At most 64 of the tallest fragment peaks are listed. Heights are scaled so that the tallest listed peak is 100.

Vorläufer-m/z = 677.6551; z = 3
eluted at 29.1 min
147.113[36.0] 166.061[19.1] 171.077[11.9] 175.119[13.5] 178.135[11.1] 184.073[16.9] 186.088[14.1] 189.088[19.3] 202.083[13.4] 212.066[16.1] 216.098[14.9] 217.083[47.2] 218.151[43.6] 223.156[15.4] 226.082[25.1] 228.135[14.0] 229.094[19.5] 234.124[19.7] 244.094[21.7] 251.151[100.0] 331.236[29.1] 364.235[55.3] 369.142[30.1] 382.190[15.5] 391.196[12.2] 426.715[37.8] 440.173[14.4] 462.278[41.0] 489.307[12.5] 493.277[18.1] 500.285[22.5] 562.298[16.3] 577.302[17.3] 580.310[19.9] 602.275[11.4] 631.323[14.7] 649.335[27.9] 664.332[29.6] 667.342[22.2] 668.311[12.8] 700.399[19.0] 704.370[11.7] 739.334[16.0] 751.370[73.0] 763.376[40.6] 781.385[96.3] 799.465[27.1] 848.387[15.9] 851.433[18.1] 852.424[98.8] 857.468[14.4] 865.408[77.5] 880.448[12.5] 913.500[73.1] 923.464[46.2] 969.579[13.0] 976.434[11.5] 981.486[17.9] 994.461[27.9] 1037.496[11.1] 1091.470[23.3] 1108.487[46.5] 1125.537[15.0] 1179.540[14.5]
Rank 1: LHIESSNAANENSSDMLAK (prob. 99%)
Chemical formula: C82H135N25O33S
Error: +2.9 ppm
Explained intensity: 73%
Neutral mass: 2029.943 Da
Order not shown by the fragments: L1-H2
Matched peaks: 147.113 (y1), 184.073 (int. SN-H2O), 186.088 (int. NA), 189.088 (int. ES-CO), 202.083 (int. SN), 216.098 (int. NE-CO), 217.083 (int. ES), 218.151 (y2), 223.156 (a2), 226.082 (int. NE-H2O), 244.094 (int. NE), 251.151 (b2), 331.236 (y3), 364.235 (b3), 382.190 (b7-H2O^2), 391.196 (b7^2), 426.715 (b8^2), 462.278 (y4), 493.277 (b4), 562.298 (b5-H2O), 577.302 (y5), 580.310 (b5), 649.335 (b6-H2O), 664.332 (y6), 667.342 (b6), 751.370 (y7), 763.376 (b7-H2O), 781.385 (b7), 848.387 (y8-NH3), 852.424 (b8), 865.408 (y8), 923.464 (b9), 976.434 (y9-H2O), 994.461 (y9), 1037.496 (b10), 1091.470 (y10-NH3), 1108.487 (y10), 1179.540 (y11)
Another precursor seems to contribute: NNGSTEFDLTQK [z=2] - 229.094 (b2), 489.307 (y4), 880.448 (y7), 981.486 (y8), 1125.537 (y10)

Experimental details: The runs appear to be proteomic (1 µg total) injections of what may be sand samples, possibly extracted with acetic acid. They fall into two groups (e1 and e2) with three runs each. Digested with trypsin. Peptide fragmentation: HCD.